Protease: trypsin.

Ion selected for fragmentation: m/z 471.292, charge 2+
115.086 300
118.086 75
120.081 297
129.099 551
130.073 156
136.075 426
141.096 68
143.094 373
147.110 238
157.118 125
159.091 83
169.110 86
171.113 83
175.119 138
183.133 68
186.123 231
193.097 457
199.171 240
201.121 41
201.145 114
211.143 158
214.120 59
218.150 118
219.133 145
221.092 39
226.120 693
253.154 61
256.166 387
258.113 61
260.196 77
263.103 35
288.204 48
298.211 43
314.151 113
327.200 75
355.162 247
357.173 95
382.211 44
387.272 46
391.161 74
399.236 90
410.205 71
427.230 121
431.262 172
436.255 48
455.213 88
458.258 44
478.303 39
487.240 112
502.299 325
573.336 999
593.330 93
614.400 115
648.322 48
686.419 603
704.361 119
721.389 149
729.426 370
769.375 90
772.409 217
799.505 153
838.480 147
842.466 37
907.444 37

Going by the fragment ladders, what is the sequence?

Converting the precursor at m/z 471.292 (2+) to neutral mass gives 940.569 Da.

Start at 19.018 (water plus a proton) and follow the y series from the C-terminus:
y1 147.110: +128.092 = K
y2 260.196: +113.086 = L/I
y4 431.262: +171.066 = a gap, perhaps G + N
y5 502.299: +71.037 = A
y6 573.336: +71.037 = A
y7 686.419: +113.083 = L/I
y8 799.505: +113.086 = L/I
Gap from the last y ion to MH+: 142.07 = a mass that would fit A + A

Putting the steps together: [142.07 Da]LLAA[171.066 Da]LK. This is not a full sequence. Leu and Ile weigh the same, so both are written L.

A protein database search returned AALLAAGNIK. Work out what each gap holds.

142.07 Da is AA, whose residues add up to 142.074.
171.066 Da is GN, whose residues add up to 171.064.
Peptide mass: 940.571 Da (calculated).

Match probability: 99%
Assigned peaks: y1 = 147.11; y2 = 260.20; y4 = 431.26; y5 = 502.30; y6 = 573.34; y7 = 686.42; y8 = 799.51; b3 = 256.17; a2 = 115.09; int(ALL) = 298.21